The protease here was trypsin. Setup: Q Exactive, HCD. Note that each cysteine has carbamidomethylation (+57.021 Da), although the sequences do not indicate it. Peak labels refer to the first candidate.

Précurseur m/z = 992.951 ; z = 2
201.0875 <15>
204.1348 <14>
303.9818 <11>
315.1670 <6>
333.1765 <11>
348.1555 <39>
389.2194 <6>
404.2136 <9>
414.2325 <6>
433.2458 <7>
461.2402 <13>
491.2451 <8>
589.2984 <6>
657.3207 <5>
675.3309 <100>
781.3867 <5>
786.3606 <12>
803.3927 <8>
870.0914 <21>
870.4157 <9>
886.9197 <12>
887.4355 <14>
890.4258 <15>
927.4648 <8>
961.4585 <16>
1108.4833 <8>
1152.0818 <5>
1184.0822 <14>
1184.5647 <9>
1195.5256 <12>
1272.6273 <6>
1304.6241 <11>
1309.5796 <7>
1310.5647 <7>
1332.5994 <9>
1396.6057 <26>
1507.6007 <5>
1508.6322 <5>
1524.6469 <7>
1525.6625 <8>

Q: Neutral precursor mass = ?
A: Evaluating 2 × (m/z − 1.00728) gives 1983.887 Da.

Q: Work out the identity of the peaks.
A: [(201.0875, "b2"), (204.1348, "y2"), (315.1670, "y3-H2O"), (333.1765, "y3"), (348.1555, "b3"), (389.2194, "internal FLQ"), (404.2136, "y4"), (433.2458, "a4"), (461.2402, "b4"), (491.2451, "y5"), (589.2984, "b5"), (657.3207, "y7-H2O"), (675.3309, "y7"), (786.3606, "y8-NH3"), (803.3927, "y8"), (890.4258, "y9"), (961.4585, "y10"), (1108.4833, "y11"), (1195.5256, "y12"), (1309.5796, "y13"), (1310.5647, "b12"), (1332.5994, "y14-CH4SO"), (1396.6057, "y14"), (1524.6469, "y15"), (1525.6625, "y15 13C")]

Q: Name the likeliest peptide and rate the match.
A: AEFLQSNSM(+15.99)ASQPSSAEGK (0.99)

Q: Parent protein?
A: RING-type E3 ubiquitin transferase (PJA1, Q0V7P2), residues 140 to 158.